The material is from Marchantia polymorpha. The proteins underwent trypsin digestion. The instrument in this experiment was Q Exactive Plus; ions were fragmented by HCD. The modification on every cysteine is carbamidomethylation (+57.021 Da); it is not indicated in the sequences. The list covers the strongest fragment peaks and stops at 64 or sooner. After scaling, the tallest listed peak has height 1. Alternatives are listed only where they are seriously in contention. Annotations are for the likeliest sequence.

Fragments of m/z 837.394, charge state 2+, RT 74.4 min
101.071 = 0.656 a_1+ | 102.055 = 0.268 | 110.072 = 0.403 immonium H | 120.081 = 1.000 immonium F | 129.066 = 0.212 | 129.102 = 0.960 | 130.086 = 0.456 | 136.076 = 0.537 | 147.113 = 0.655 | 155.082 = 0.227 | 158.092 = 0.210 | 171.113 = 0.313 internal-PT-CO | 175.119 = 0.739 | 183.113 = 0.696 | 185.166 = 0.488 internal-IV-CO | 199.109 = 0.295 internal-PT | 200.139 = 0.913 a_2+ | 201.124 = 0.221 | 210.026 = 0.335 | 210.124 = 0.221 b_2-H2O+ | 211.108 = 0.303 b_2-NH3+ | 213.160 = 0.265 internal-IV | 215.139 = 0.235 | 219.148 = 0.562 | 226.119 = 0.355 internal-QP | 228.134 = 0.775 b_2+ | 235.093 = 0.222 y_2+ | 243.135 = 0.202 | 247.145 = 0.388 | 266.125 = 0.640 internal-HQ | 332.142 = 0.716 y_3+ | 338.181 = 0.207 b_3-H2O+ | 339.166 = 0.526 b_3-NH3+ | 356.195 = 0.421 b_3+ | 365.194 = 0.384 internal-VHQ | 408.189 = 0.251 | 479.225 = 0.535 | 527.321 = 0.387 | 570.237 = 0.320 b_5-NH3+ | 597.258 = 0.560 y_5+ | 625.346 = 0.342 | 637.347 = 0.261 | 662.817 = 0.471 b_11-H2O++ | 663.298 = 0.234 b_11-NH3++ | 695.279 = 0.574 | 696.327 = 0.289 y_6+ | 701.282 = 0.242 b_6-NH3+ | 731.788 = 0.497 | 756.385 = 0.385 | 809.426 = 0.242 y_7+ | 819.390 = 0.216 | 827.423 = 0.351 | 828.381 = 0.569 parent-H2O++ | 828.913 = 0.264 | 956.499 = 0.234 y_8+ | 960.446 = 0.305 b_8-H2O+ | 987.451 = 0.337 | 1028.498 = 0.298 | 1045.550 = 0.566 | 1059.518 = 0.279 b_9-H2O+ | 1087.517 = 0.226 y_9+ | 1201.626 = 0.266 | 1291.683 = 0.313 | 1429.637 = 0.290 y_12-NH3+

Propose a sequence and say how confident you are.
QVQCAMFIVHQPTD
ID confidence: secure
Close rivals: none

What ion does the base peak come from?
Identity of m/z 120.081: immonium F - the immonium ion of phenylalanine.

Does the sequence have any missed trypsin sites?
It has none.